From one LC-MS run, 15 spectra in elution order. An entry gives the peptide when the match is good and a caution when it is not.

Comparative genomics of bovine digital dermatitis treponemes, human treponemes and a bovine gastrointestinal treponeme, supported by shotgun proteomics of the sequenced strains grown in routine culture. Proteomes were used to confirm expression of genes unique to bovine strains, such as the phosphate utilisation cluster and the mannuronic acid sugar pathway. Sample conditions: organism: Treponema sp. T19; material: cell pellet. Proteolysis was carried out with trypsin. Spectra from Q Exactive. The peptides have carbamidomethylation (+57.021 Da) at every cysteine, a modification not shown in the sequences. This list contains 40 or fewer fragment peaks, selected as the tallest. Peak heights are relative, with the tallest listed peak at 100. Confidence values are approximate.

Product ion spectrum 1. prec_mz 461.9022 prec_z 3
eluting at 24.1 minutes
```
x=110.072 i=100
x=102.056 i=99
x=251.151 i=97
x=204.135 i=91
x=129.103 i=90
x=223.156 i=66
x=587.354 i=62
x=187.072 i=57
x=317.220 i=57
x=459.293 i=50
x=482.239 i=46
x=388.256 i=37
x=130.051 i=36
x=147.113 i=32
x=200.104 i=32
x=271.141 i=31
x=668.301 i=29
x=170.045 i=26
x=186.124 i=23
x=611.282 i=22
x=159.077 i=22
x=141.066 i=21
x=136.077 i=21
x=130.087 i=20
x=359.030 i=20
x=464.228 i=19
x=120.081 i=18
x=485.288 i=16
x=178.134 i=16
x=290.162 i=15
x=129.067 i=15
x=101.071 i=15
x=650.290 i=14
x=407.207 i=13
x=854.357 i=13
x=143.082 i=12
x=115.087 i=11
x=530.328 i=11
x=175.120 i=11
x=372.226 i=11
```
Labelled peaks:
m/z 101.071: int(GA-CO)
m/z 102.056: imm E
m/z 110.072: imm H
m/z 115.087: int(AA-CO)
m/z 129.067: int(GA)
m/z 129.103: y1-H2O
m/z 130.087: y1-NH3
m/z 143.082: int(AA)
m/z 147.113: y1
m/z 159.077: int(GE-CO)
m/z 186.124: y2-H2O
m/z 187.072: int(GE)
m/z 200.104: int(GAA)
m/z 204.135: y2
m/z 223.156: a2
m/z 251.151: b2
m/z 271.141: int(GAAA)
m/z 317.220: y3
m/z 388.256: y4
m/z 407.207: b4-H2O
m/z 459.293: y5
m/z 464.228: b5-H2O
m/z 482.239: b5
m/z 530.328: y6
m/z 587.354: y7
m/z 611.282: b6
m/z 650.290: b7-H2O
m/z 668.301: b7
m/z 854.357: b9
Top hit: HLSSGEGEGAAALGK
Match confidence: 99%
Mods: none; Backbone bonds with an ion: 11 of 14

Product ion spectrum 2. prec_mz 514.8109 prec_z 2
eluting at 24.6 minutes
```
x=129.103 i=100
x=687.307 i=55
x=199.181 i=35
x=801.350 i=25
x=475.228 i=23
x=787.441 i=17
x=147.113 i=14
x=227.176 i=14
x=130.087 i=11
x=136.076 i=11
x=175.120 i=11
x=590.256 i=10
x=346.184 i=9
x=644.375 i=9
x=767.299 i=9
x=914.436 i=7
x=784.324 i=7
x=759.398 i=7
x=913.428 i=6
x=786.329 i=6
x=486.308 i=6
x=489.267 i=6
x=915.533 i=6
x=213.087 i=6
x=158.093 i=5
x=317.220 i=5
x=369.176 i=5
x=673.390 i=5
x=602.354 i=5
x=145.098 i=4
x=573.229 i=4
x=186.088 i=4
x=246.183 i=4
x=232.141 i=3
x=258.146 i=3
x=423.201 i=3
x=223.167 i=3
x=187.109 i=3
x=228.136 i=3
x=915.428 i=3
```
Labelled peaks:
m/z 129.103: y1-H2O
m/z 130.087: y1-NH3
m/z 147.113: y1
m/z 246.183: y2
m/z 317.220: y3
m/z 489.267: y5
m/z 602.354: y6
m/z 673.390: y7
m/z 787.441: y8
m/z 915.533: y9
Top hit: IKNALGDAVK
Match confidence: 99%
Mods: none; Backbone bonds with an ion: 8 of 9

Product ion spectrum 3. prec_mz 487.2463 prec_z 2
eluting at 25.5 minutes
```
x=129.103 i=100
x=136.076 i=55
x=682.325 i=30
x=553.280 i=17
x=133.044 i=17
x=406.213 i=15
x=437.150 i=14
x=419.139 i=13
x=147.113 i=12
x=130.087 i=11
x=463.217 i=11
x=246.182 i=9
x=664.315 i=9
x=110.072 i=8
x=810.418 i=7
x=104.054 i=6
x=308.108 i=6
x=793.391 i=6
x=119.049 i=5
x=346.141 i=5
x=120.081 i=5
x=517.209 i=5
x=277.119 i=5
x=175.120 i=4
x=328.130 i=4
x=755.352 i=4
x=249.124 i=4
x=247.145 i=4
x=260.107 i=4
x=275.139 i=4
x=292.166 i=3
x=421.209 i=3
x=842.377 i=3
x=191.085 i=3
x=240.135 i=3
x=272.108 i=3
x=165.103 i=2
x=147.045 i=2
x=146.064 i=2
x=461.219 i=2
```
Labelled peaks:
m/z 120.081: imm F
m/z 129.103: y1-H2O
m/z 130.087: y1-NH3
m/z 133.044: imm C(cam)
m/z 136.076: imm Y
m/z 147.113: y1
m/z 275.139: b2-NH3
m/z 292.166: b2
m/z 664.315: y5-H2O
m/z 682.325: y5
Top hit: KYCEVFK
Match confidence: 25%
Lower-ranked matches: YKCEVFK [10%]; KYECVFK [5%]; anything else [60%]
Two adjacent residues could be the other way round.

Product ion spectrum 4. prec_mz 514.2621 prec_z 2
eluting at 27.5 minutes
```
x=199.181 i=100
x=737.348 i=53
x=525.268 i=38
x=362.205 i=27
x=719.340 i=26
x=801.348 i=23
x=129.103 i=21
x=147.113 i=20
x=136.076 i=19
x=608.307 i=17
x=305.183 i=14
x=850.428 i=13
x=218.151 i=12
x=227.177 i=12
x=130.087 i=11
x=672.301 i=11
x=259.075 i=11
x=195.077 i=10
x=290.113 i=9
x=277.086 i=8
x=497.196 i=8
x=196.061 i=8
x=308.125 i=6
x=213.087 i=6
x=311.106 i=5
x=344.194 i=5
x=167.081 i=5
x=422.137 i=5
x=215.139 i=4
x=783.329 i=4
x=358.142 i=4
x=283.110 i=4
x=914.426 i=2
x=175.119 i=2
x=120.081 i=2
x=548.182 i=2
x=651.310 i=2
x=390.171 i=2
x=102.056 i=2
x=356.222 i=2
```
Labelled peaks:
m/z 102.056: imm E
m/z 129.103: y1-H2O
m/z 130.087: y1-NH3
m/z 136.076: imm Y
m/z 147.113: y1
m/z 199.181: a2
m/z 218.151: y2
m/z 227.177: b2
m/z 259.075: int(EM[+15.9949]-H2O)
m/z 277.086: int(EM[+15.9949])
m/z 283.110: int(M[+15.9949]Y-CO)
m/z 290.113: int(YGS-H2O)
m/z 305.183: y3
m/z 308.125: int(YGS)
m/z 311.106: int(M[+15.9949]Y)
m/z 344.194: y4-H2O
m/z 356.222: b3
m/z 362.205: y4
m/z 390.171: int(IEM[+15.9949])
m/z 525.268: y5
m/z 608.307: y6-CH4SO
m/z 672.301: y6
m/z 737.348: y7-CH4SO
m/z 783.329: y7-H2O
m/z 801.348: y7
m/z 850.428: y8-CH4SO
m/z 914.426: y8
Top hit: LIEM[+15.9949]YGSAK
Match confidence: 99%
Mods: oxidation on M4; Backbone bonds with an ion: 8 of 8

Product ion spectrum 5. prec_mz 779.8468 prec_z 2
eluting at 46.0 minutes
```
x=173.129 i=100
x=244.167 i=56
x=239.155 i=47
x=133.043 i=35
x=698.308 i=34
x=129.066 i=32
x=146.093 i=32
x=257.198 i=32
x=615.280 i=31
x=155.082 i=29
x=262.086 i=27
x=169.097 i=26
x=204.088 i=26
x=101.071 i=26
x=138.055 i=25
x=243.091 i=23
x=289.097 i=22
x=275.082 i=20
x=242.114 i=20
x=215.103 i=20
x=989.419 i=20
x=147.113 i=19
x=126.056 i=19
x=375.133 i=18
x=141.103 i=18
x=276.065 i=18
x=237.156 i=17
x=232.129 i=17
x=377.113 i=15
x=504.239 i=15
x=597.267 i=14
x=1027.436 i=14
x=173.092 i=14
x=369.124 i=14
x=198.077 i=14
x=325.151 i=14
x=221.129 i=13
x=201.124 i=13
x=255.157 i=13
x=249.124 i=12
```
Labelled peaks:
m/z 101.071: a1
m/z 133.043: imm C(cam)
m/z 147.113: y1
m/z 244.167: y2
m/z 289.097: b2
m/z 369.124: b3-NH3
m/z 989.419: y8
Top hit: QCPAIADEWEDPK
Match confidence: 90%
Mods: only the fixed ones; Backbone bonds with an ion: 4 of 12

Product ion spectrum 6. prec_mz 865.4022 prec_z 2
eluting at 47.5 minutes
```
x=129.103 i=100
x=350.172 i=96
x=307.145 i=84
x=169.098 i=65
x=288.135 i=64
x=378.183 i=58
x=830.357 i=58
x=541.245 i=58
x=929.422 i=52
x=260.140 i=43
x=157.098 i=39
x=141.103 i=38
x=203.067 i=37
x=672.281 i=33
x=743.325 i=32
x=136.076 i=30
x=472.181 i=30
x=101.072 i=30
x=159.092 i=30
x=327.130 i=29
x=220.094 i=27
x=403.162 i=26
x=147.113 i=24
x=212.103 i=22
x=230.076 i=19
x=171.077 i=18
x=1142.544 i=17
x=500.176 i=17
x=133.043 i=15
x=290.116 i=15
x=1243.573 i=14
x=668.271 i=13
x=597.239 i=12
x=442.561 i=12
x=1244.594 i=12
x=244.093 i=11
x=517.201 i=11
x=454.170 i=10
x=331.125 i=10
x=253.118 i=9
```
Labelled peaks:
m/z 101.072: imm Q
m/z 129.103: a2
m/z 133.043: imm C(cam)
m/z 136.076: imm Y
m/z 147.113: y1
m/z 157.098: b2
m/z 203.067: int(SD)
m/z 244.093: int(DQ)
m/z 290.116: y2-NH3
m/z 307.145: y2
m/z 331.125: int(SDQ)
m/z 378.183: y3
m/z 541.245: y4
m/z 672.281: y5
m/z 743.325: y6
m/z 830.357: y7
m/z 929.422: y8
m/z 1142.544: y11
m/z 1243.573: y12
Top hit: GVSDQTGGVVSAMYACK
Match confidence: 99%
Mods: only the fixed ones; Backbone bonds with an ion: 11 of 16

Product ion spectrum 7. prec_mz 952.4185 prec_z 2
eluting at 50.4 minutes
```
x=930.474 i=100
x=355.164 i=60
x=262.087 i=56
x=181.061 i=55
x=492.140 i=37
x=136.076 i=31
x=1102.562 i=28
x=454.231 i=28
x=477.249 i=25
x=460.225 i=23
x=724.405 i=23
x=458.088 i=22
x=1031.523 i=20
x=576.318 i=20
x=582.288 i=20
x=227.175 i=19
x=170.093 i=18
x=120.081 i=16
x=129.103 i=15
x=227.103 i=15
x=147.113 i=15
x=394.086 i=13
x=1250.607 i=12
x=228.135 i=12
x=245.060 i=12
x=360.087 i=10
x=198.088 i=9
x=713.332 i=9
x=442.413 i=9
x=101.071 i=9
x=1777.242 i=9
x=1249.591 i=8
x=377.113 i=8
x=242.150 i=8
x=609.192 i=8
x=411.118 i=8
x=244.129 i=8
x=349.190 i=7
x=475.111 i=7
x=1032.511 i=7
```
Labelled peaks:
m/z 101.071: imm Q
m/z 120.081: imm F
m/z 129.103: y1-H2O
m/z 136.076: imm Y
m/z 147.113: y1
m/z 198.088: b2-CH4SO
m/z 227.103: int(PE)
m/z 228.135: int(QV)
m/z 245.060: b2-NH3
m/z 262.087: b2
m/z 349.190: y3
m/z 355.164: int(PEQ)
m/z 360.087: b3-NH3
m/z 377.113: b3
m/z 454.231: int(PEQV)
m/z 460.225: y4-NH3
m/z 475.111: b4-NH3
m/z 477.249: y4
m/z 492.140: b4
m/z 576.318: y5
m/z 582.288: int(PEQVQ)
m/z 713.332: int(PEQVQM)
m/z 930.474: y8
m/z 1031.523: y9
m/z 1102.562: y10
Top hit: NM[+15.9949]DDYFATPEQVQMAK
Match confidence: 99%
Mods: oxidation on M2; Backbone bonds with an ion: 10 of 15

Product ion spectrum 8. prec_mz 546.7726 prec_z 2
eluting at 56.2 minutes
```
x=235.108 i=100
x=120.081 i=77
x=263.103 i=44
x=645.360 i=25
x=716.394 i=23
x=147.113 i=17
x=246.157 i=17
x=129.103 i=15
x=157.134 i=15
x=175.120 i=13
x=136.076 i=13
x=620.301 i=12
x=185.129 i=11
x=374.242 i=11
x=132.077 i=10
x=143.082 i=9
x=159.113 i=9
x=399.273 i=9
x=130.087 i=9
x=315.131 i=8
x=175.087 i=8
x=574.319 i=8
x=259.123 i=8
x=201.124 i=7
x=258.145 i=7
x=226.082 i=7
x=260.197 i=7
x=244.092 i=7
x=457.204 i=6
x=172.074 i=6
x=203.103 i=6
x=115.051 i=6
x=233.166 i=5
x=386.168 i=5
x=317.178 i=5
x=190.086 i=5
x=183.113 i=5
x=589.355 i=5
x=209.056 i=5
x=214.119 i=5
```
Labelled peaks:
m/z 120.081: imm F
m/z 175.120: y1
m/z 246.157: y2
m/z 620.301: y6
Top hit: [-17.0265]-QTLFSATDAR
Match confidence: 90%
Mods: cyclisation to pyroglutamate on the N-terminus; Backbone bonds with an ion: 3 of 9
Likely interfering peptide: DFLAAAENIK, 2+, precursor 546.29. Ions: y1 147.113, y2 260.197, b2 263.103, y3 374.242, y5 574.319, y6 645.360, y7 716.394

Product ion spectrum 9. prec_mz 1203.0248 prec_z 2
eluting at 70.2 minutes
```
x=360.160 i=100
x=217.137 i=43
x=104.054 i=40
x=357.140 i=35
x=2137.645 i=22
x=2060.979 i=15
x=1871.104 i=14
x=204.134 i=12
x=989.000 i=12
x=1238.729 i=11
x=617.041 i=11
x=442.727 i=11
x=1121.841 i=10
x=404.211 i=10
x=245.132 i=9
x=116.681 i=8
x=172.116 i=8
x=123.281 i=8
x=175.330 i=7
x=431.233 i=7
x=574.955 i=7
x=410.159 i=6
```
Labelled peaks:
m/z 104.054: imm M
m/z 204.134: y2
m/z 217.137: a2
m/z 245.132: b2
m/z 357.140: int(PSGD)
m/z 360.160: b3
m/z 404.211: y4
Top hit: MLDVPSGDITDDFCNSSFAEGK
Match confidence: 60%
Lower-ranked matches: anything else [40%]

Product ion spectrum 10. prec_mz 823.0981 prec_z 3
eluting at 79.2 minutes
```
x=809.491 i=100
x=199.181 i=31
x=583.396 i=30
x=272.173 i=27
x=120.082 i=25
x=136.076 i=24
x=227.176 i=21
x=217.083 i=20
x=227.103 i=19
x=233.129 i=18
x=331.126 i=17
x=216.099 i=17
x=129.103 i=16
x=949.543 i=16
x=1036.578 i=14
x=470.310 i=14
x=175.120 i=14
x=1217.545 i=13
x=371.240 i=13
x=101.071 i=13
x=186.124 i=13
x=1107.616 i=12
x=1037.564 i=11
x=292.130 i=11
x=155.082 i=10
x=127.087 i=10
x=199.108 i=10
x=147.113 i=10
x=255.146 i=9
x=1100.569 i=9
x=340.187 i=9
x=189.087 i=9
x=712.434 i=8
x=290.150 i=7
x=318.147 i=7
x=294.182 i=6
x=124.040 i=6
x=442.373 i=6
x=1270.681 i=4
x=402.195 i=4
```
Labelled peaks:
m/z 101.071: imm Q
m/z 120.082: imm F
m/z 127.087: int(GP-CO)
m/z 136.076: imm Y
m/z 155.082: int(GP)
m/z 175.120: y1
m/z 186.124: y3++
m/z 199.108: int(PE-CO)
m/z 199.181: a2
m/z 216.099: int(SQ)
m/z 227.103: int(PE)
m/z 227.176: b2
m/z 255.146: y2-NH3
m/z 272.173: y2
m/z 292.130: int(QY)
m/z 318.147: int(GPY)
m/z 340.187: int(PEI)
m/z 371.240: y3
m/z 470.310: y4
m/z 583.396: y5
m/z 712.434: y6
m/z 809.491: y7
m/z 1036.578: y10-CH4SO
m/z 1107.616: y11-CH4SO
m/z 1270.681: y12-CH4SO
Top hit: IIFSQYQVGPYASGM[+15.9949]PEIVVPR
Match confidence: 90%
Mods: oxidation on M15; Backbone bonds with an ion: 8 of 21

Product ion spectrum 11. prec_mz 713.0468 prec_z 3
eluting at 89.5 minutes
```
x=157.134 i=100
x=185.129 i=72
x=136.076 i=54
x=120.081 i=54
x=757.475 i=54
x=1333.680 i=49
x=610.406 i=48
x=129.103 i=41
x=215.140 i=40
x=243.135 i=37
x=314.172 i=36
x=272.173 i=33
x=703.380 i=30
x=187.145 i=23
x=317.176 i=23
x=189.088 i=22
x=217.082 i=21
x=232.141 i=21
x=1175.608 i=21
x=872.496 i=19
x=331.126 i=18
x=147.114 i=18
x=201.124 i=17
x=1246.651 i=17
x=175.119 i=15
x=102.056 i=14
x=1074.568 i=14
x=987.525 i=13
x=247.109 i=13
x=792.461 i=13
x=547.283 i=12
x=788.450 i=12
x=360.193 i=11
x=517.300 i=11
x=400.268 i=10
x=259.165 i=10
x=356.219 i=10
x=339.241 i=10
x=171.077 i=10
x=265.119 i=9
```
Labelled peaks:
m/z 102.056: imm E
m/z 120.081: imm F
m/z 136.076: imm Y
m/z 157.134: a2
m/z 171.077: int(TS-H2O)
m/z 175.119: y1
m/z 185.129: b2
m/z 187.145: int(TL-CO)
m/z 189.088: int(TS)
m/z 201.124: int(LS)
m/z 215.140: int(TL)
m/z 243.135: int(LE)
m/z 247.109: int(YT-H2O)
m/z 265.119: int(YT)
m/z 272.173: y2
m/z 314.172: b3
m/z 339.241: int(PLK)
m/z 356.219: int(LEL)
m/z 400.268: y3
m/z 610.406: y5
m/z 757.475: y6
m/z 872.496: y7
m/z 987.525: y8
m/z 1074.568: y9
m/z 1175.608: y10
m/z 1246.651: y11
m/z 1333.680: y12
Top hit: ALELYTLSATSDDFPLKPR
Match confidence: 99%
Mods: none; Backbone bonds with an ion: 13 of 18

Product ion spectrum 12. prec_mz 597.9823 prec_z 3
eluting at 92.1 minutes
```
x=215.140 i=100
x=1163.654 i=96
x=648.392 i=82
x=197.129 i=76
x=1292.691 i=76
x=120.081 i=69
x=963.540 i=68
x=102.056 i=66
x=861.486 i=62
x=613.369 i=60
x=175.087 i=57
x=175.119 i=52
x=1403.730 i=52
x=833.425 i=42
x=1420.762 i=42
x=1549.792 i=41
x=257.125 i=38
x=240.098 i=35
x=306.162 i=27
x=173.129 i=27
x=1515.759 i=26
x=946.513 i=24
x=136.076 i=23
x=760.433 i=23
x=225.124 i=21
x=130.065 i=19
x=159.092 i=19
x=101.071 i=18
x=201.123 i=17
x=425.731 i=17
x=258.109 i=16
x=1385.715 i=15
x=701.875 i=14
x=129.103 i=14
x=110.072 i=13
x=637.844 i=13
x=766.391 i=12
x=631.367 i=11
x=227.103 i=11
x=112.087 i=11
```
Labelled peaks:
m/z 101.071: imm Q
m/z 102.056: a1
m/z 112.087: imm R-NH3
m/z 120.081: imm F
m/z 173.129: int(SI-CO)
m/z 175.119: y1
m/z 201.123: int(SI)
m/z 215.140: a2
m/z 225.124: b2-H2O
m/z 240.098: int(EQ-H2O)
m/z 258.109: int(EQ)
m/z 425.731: y7++
m/z 631.367: y5-NH3
m/z 637.844: y11-H2O++
m/z 648.392: y5
m/z 701.875: y12-H2O++
m/z 766.391: y13-H2O++
m/z 833.425: y7-NH3
m/z 946.513: y8-NH3
m/z 963.540: y8
m/z 1163.654: y10
m/z 1292.691: y11
m/z 1403.730: y12-NH3
m/z 1420.762: y12
m/z 1549.792: y13
Top hit: ELEQESIISDLFGRR
Match confidence: 99%
Mods: none; Backbone bonds with an ion: 8 of 14

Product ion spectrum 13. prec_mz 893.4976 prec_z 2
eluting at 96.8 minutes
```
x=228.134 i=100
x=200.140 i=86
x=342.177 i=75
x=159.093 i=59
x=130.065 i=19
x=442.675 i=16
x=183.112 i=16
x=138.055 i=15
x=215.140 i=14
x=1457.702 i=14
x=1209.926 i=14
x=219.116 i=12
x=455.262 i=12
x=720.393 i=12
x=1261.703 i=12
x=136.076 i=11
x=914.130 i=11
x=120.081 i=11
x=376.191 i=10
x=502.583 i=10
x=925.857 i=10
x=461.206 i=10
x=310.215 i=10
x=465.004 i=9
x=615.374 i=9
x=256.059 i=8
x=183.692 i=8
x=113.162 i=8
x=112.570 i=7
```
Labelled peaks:
m/z 200.140: a2
m/z 228.134: b2
m/z 342.177: b3
m/z 455.262: b4
m/z 461.206: int(IAEM[+15.9949])
m/z 720.393: y6
Top hit: NINIVQAAEIAEM[+15.9949]LIK
Match confidence: 90%
Mods: oxidation on M13; Backbone bonds with an ion: 4 of 15

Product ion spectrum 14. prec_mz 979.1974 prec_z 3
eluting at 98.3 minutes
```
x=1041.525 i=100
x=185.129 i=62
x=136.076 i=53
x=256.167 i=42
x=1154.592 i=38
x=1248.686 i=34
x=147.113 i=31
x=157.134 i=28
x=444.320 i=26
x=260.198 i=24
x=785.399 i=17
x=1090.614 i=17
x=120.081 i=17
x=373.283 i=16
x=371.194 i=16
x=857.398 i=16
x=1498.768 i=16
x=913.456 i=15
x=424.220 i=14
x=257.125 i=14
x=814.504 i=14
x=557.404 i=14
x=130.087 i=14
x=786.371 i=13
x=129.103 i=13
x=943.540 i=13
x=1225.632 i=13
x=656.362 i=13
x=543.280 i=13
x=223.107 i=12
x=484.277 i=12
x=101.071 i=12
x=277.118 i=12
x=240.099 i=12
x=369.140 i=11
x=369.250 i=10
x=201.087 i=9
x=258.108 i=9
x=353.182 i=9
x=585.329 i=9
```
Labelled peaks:
m/z 101.071: imm Q
m/z 120.081: imm F
m/z 129.103: y1-H2O
m/z 130.087: y1-NH3
m/z 136.076: imm Y
m/z 147.113: y1
m/z 157.134: a2
m/z 185.129: b2
m/z 201.087: int(AE)
m/z 240.099: int(EQ-H2O)
m/z 256.167: b3
m/z 257.125: int(QQ)
m/z 258.108: int(EQ)
m/z 260.198: y2
m/z 277.118: int(FE)
m/z 353.182: int(EQL-H2O)
m/z 369.250: b4
m/z 371.194: int(EQL)
m/z 373.283: y3
m/z 444.320: y4
m/z 484.277: b5
m/z 557.404: y5
m/z 585.329: b6
m/z 656.362: b7
m/z 785.399: b8
m/z 814.504: y7
m/z 913.456: b9
m/z 943.540: y8
m/z 1041.525: b10
m/z 1090.614: y9
m/z 1154.592: b11
m/z 1225.632: b12
m/z 1248.686: y11
m/z 1498.768: y13
Top hit: IAALDTAEQQLAVLSYGTFEEQLALLK
Match confidence: 99%
Mods: none; Backbone bonds with an ion: 21 of 26

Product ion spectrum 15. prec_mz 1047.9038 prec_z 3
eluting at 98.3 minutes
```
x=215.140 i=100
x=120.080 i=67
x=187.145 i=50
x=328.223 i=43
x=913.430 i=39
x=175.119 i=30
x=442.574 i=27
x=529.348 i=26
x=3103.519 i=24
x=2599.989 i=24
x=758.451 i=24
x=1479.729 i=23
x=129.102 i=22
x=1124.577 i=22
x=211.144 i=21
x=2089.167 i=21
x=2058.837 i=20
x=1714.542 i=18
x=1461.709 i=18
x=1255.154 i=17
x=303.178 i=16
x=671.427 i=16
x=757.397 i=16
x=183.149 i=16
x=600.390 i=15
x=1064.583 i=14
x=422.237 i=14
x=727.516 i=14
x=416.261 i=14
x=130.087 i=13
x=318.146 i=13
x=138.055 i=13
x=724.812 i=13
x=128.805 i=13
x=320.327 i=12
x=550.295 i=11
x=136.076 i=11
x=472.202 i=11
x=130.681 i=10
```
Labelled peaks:
m/z 120.080: imm F
m/z 175.119: y1
m/z 183.149: int(LP-CO)
m/z 187.145: a2
m/z 211.144: int(LP)
m/z 215.140: b2
m/z 303.178: y2
m/z 328.223: b3
m/z 416.261: y3
m/z 422.237: int(PPLN)
m/z 529.348: y4
m/z 600.390: y5
m/z 671.427: y6
m/z 758.451: y7
m/z 1479.729: y13
Top hit: TLILPPLNQSFEPIVSFTEQESAALLQR
Match confidence: 90%
Mods: none; Backbone bonds with an ion: 10 of 27